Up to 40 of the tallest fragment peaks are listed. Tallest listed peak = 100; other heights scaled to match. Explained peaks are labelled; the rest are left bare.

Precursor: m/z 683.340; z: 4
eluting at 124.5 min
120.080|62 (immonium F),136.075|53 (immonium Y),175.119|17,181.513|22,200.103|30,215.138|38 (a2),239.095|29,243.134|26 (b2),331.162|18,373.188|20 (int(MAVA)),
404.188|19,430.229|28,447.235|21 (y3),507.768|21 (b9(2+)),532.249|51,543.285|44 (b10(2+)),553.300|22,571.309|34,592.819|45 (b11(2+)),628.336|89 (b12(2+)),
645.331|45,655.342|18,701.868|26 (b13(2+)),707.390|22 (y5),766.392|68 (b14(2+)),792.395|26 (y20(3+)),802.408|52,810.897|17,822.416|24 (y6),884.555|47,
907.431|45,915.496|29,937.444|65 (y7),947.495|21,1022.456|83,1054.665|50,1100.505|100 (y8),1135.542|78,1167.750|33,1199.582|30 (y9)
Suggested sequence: LELVHHGPMAVAFEVYDDFLHYK (99%)
PTMs: none; Elemental formula: C129H184N30O34S; Monoisotopic mass: 2729.3312 Da; Matched intensity: 50%; Bond coverage: 13 of 22; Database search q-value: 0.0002; Source protein: Dipeptidyl peptidase 1 (CTSC, P53634); Protein's organism: Homo sapiens; Observed mass: 2729.331 Da; Order not fixed by the main ion series: L1-E2, V4-M9, F19-L20, H21-K23

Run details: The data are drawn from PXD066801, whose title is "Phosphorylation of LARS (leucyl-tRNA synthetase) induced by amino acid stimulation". Material from Homo sapiens was analysed. Recorded for this sample: strain: HEK293T; material: cells; genotype: overexpression of FLAG-tagged LARS; extract: anti-FLAG affinity purification, in-gel digest of LARS band. Cleavage enzyme: trypsin. For these measurements the instrument was Orbitrap Eclipse.